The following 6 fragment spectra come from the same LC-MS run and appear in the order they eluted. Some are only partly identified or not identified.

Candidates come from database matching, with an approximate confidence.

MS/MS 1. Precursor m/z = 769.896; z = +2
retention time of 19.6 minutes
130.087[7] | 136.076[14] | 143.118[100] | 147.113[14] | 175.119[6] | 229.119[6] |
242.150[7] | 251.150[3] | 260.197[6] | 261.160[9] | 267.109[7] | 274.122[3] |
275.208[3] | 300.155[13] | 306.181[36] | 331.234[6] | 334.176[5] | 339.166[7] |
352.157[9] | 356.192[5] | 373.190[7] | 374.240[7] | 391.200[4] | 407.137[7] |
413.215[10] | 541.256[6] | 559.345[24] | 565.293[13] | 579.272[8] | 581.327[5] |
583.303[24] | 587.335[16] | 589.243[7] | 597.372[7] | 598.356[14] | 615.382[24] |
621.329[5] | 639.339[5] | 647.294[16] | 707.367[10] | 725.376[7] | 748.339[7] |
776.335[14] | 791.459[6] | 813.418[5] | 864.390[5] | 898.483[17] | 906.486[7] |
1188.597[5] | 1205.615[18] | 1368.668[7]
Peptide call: (+57.02)-IYGNQDTSSQLKK
ID confidence: 0.85
Assigned peaks: 147.113: y_1 | 275.208: y_2 | 791.459: y_7 | 906.486: y_8 | 1205.615: y_11 | 1368.668: y_12 | 334.176: b_2 | 391.200: b_3 | 748.339: b_6 | 130.087: y_1-NH3 | 1188.597: y_11-NH3 | 373.190: b_3-H2O | 143.118: a_1 | 306.181: a_2 | 242.150: internal QL | 136.076: Imm-Y

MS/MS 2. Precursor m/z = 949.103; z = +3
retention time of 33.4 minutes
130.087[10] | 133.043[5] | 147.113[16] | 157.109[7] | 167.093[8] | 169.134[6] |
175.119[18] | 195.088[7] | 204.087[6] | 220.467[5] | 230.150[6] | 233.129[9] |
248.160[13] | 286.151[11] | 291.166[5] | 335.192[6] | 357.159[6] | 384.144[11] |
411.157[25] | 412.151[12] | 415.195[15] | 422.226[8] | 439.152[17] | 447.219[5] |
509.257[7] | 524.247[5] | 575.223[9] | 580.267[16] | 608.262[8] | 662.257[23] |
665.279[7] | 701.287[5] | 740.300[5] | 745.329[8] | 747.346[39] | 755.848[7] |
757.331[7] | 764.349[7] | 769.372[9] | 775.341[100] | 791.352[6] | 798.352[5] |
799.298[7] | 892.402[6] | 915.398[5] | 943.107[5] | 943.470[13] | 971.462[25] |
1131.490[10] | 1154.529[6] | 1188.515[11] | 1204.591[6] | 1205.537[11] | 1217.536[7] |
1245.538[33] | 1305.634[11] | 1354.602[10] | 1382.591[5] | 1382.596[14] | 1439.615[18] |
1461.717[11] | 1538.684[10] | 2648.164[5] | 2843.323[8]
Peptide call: no reliable match

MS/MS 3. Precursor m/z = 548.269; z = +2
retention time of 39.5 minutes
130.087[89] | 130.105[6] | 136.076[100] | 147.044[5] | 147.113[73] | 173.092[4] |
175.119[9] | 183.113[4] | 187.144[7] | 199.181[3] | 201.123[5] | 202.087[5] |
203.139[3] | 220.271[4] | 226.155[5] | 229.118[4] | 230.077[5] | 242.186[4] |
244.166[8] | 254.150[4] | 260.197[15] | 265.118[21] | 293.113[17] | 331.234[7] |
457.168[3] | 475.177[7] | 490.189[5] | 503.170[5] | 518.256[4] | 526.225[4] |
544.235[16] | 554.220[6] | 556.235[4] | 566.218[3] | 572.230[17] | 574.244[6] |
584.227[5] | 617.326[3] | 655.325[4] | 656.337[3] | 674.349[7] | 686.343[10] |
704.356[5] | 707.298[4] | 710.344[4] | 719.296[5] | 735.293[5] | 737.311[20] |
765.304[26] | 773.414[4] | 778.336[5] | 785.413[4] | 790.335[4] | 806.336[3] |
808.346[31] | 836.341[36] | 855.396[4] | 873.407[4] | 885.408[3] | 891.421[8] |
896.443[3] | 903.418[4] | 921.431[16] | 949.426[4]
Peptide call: unidentified

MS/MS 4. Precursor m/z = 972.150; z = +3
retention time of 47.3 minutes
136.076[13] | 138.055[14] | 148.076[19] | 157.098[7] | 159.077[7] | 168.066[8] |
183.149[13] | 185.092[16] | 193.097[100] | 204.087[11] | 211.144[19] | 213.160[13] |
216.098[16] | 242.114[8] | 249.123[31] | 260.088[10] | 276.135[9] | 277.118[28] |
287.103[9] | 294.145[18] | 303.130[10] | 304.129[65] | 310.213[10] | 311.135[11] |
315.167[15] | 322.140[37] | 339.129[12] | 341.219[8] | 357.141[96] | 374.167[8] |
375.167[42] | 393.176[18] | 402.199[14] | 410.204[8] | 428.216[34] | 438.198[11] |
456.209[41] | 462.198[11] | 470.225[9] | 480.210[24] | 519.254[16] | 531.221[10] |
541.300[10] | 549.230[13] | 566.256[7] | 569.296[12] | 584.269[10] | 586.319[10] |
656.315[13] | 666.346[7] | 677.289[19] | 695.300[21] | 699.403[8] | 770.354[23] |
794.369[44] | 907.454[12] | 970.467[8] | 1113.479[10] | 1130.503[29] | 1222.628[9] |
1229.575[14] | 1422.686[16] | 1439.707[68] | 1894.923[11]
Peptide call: (+57.02)-YTASSQVLLPSGDVPLVC(+57.02)TVNHSNGNK
ID confidence: 0.75
Assigned peaks: 519.254: y_5 | 656.315: y_6 | 770.354: y_7 | 970.467: y_9 | 1130.503: y_10 | 1229.575: y_11 | 1439.707: y_13 | 1894.923: y_18 | 322.140: b_2 | 393.176: b_3 | 480.210: b_4 | 695.300: b_6 | 794.369: b_7 | 907.454: b_8 | 1113.479: y_10-NH3 | 1422.686: y_13-NH3 | 304.129: b_2-H2O | 375.167: b_3-H2O | 462.198: b_4-H2O | 549.230: b_5-H2O | 677.289: b_6-H2O | 193.097: a_1 | 294.145: a_2 | 157.098: internal PS-CO | 159.077: internal AS | 183.149: internal LP-CO | 185.092: internal PS | 211.144: internal LP | 213.160: internal VL | 216.098: internal SQ | 242.114: internal PSG | 260.088: internal SGD | 303.130: internal SSQ | 310.213: internal VPL | 315.167: internal SQV | 341.219: internal QVL | 357.141: internal PSGD | 374.167: internal ASSQ | 402.199: internal SSQV | 456.209: internal PSGDV | 136.076: Imm-Y

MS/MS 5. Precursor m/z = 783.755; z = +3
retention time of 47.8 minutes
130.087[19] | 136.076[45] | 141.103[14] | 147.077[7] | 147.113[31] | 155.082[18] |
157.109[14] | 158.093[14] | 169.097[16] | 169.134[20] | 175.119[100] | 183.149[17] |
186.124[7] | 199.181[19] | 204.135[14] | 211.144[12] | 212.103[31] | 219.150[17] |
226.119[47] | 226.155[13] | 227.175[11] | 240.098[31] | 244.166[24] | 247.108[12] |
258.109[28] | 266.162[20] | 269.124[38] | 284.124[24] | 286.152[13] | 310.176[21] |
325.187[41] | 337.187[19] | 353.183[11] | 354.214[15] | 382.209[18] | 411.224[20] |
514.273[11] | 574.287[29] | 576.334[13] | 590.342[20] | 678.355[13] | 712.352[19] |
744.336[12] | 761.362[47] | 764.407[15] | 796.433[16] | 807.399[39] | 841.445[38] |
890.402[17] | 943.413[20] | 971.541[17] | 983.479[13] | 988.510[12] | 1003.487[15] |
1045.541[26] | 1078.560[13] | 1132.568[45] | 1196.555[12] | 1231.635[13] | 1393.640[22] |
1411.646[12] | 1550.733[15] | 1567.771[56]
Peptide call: HKPQVPNGIFVSGFGPLYTYK
ID confidence: 0.99
Assigned peaks: 147.113: y_1 | 310.176: y_2 | 411.224: y_3 | 574.287: y_4 | 841.445: y_7 | 988.510: y_8 | 1045.541: y_9 | 1132.568: y_10 | 1231.635: y_11 | 266.162: b_2 | 590.342: b_5 | 971.541: b_9 | 130.087: y_1-NH3 | 147.077: y_2-NH3^2 | 269.124: internal PNG | 325.187: internal PQV | 354.214: internal KPQ | 382.209: internal PNGI | 136.076: Imm-Y

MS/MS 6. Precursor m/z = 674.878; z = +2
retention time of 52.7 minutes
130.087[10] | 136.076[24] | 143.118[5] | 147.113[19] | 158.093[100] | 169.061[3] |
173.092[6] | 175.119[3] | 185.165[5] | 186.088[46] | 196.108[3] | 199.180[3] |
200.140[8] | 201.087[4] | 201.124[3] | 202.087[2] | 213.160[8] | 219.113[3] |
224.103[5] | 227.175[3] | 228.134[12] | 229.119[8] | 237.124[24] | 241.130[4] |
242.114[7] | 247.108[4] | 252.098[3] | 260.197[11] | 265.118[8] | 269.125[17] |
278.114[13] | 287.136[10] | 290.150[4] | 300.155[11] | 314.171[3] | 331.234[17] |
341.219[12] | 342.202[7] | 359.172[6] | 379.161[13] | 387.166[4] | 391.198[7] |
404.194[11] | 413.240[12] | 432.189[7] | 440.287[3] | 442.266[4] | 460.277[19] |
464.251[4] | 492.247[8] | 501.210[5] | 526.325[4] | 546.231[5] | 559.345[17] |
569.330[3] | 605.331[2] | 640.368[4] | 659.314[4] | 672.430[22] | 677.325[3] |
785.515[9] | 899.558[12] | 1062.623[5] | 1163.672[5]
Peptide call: (+57.02)-GATYNIIVEALK
ID confidence: 0.65
Assigned peaks: 147.113: y_1 | 260.197: y_2 | 331.234: y_3 | 460.277: y_4 | 559.345: y_5 | 672.430: y_6 | 785.515: y_7 | 899.558: y_8 | 1062.623: y_9 | 1163.672: y_10 | 186.088: b_2 | 287.136: b_3 | 677.325: b_6 | 130.087: y_1-NH3 | 442.266: y_4-H2O | 269.125: b_3-H2O | 432.189: b_4-H2O | 546.231: b_5-H2O | 659.314: b_6-H2O | 158.093: a_2 | 173.092: internal AT | 185.165: internal IV-CO | 199.180: internal II-CO | 200.140: internal NI-CO | 201.087: internal EA | 201.124: internal VE-CO | 213.160: internal IV | 227.175: internal II | 228.134: internal NI | 229.119: internal VE | 237.124: internal TY-CO | 247.108: internal TY-H2O | 265.118: internal TY | 278.114: internal YN | 300.155: internal VEA | 314.171: internal EAL | 341.219: internal NII | 342.202: internal IVE | 379.161: internal TYN | 391.198: internal YNI | 413.240: internal IVEA | 440.287: internal NIIV | 492.247: internal TYNI | 136.076: Imm-Y

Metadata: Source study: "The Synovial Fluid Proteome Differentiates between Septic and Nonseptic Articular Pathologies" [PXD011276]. The sample is from Equus caballus. Synovial fluid treated with hyaluronidase, low-abundance proteins enriched with ProteoMiner beads, on-bead trypsin digestion with RapiGest; nano-LC C18 2 h gradient, Q Exactive HF positive DDA top12 HCD; Progenesis QI label-free quantification. Experimental condition: material: synovial fluid; health: osteochondrosis; extract: ProteoMiner low-abundance protein enrichment, on-bead tryptic digest. Digestion of the proteins employed trypsin.